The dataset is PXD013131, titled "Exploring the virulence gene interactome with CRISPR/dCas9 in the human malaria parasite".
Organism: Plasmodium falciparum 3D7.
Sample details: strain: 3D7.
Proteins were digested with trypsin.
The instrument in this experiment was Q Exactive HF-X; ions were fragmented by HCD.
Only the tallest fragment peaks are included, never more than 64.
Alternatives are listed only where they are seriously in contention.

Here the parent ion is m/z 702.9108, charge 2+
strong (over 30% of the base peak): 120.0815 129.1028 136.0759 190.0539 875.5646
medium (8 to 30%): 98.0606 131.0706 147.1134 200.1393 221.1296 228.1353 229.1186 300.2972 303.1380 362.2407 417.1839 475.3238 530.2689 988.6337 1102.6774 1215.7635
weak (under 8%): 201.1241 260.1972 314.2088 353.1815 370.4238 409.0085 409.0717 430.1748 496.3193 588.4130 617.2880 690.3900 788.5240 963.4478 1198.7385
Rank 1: [Acetyl]-M[Oxidation]LNLSSLLISKK
Est. probability: 99%
Could also be: nothing close
Elemental formula: C62H113N15O19S
Calculated monoisotopic mass: 1403.8058 Da
Error: +0.9 ppm
Share of listed intensity explained: 66%
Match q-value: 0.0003
Protein match: Uncharacterized protein (PF3D7_0921900, Q8I2T4)
Observed mass: 1403.807 Da
Annotated peaks: y1-H2O 129.1028, y1 147.1134, b1 190.0539, int(LN-CO) 200.1393, int(LS) 201.1241, int(LN) 228.1353, b2 303.1380, int(SLL) 314.2088, b3-CH4SO 353.1815, y3 362.2407, b3 417.1839, y4 475.3238, b4 530.2689, y5 588.4130, b5 617.2880, y7 788.5240, y8 875.5646, y9 988.6337, y10 1102.6774, y11-NH3 1198.7385, y11 1215.7635